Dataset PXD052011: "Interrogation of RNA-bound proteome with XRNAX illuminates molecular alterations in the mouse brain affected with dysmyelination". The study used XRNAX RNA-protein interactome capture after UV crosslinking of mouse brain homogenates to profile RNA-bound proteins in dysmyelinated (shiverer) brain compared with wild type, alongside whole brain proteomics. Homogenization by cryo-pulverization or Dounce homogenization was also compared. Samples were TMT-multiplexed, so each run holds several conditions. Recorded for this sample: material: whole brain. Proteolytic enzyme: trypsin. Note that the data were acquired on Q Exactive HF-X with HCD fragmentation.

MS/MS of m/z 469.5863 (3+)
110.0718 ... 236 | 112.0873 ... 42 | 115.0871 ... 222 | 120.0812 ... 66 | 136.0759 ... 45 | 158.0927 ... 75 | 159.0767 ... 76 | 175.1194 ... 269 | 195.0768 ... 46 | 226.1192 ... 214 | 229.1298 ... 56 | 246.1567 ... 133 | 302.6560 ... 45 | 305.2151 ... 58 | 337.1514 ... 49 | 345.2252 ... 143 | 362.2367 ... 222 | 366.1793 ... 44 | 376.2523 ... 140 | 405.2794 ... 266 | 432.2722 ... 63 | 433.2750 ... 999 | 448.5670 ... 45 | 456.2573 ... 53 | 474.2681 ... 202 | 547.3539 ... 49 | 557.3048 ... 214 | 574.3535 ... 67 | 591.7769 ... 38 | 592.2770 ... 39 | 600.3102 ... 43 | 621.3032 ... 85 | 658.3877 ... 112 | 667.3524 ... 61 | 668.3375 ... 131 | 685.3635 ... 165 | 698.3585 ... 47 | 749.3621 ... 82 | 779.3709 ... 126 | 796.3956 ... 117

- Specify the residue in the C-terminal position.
  Arginine, i.e. R.

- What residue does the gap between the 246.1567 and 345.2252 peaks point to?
  For a gap of 99.0685, the match is valine (V), with residue mass 99.0684.

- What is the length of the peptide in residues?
  10 amino acid residues.

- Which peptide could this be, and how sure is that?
  (tmtpro)-GAPQQM(ox)EVAR
Conf.: 0.99

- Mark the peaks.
  112.0873: immonium R-NH3; 158.0927: y(1)-NH3; 175.1194: y(1); 226.1192: int. PQ; 229.1298: y(2)-NH3; 246.1567: y(2); 305.2151: cleaved tag; 345.2252: y(3); 362.2367: b(1); 366.1793: y(6)-H2O²⁺; 405.2794: a(2); 433.2750: b(2); 456.2573: y(4)-H2O; 474.2681: y(4); 557.3048: y(5)-CH4SO; 621.3032: y(5); 658.3877: b(4); 685.3635: y(6)-CH4SO; 749.3621: y(6)

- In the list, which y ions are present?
  y1, y2, y3, y4, y5 and y6.